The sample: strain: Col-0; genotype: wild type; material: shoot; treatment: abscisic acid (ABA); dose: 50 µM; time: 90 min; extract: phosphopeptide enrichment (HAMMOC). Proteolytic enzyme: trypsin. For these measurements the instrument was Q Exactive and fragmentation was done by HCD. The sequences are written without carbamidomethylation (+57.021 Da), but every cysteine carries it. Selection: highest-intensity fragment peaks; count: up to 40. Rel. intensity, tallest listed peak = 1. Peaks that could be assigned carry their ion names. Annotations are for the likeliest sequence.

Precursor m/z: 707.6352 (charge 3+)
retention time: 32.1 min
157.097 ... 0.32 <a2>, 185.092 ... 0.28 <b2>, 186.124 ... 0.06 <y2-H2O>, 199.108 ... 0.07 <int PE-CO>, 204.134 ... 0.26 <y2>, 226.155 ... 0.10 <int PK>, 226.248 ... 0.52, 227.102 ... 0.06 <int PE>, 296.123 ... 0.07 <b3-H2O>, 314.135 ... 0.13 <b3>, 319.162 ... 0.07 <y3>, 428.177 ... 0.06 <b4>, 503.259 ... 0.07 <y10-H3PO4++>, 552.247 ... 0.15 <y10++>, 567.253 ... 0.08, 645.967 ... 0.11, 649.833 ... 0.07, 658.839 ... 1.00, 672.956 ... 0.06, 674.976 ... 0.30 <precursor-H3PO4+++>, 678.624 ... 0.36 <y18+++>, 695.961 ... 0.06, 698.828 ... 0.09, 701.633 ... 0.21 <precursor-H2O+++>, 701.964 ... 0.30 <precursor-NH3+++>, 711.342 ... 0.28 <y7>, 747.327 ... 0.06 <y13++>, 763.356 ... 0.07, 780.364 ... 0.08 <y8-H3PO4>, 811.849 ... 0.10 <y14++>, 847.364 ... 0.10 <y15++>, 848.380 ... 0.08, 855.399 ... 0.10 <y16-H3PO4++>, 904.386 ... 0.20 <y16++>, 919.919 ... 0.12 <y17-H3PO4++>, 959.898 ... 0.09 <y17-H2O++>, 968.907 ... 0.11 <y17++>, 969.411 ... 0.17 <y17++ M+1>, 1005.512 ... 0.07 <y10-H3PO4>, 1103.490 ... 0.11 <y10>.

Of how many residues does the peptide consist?
Residue count: 19.

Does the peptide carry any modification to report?
Yes - phosphorylation on S12.

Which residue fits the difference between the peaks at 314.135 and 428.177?
Spacing 114.042 -> asparagine (N), residue mass 114.043.

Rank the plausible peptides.
SPENAEENFPKS[Phospho]PSAHDGK - 98%